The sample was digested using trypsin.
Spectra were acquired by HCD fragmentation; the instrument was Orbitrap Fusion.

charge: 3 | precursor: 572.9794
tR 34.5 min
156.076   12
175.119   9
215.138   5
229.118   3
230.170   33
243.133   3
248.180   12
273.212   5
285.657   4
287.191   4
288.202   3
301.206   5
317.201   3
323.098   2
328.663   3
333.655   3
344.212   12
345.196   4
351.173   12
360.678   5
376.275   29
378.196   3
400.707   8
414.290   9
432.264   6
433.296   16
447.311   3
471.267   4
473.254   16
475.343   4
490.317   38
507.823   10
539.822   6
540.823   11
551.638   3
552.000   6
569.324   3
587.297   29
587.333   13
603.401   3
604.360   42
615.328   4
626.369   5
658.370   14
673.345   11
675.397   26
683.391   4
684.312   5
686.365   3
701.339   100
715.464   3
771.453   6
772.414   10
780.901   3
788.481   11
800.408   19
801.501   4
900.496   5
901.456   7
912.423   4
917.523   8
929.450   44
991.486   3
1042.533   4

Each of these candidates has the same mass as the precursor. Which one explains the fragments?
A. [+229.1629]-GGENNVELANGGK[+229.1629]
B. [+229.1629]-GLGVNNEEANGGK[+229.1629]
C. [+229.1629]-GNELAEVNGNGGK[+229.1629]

A
Matched b and y ions: 15 for A, 7 for B and 5 for C.

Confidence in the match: 0.99
Assignments:
ion	m/z
b5	701.339
b7	929.450
y4	604.360
y3	490.317
whole tag	230.170
y1	376.275
b4	587.297
y5	675.397
b6	800.408
y2	433.296
b3	473.254
y5-NH3	658.370
y4-NH3	587.333
b2	344.212
y6	788.481
a5	673.345
a6	772.414
y7	917.523
a7	901.456
y6-NH3	771.453
internal EL-CO	215.138
b5-NH3	684.312
y7-NH3	900.496
b1	287.191
b7-NH3	912.423
b8	1042.533
internal VE	229.118
internal EL	243.133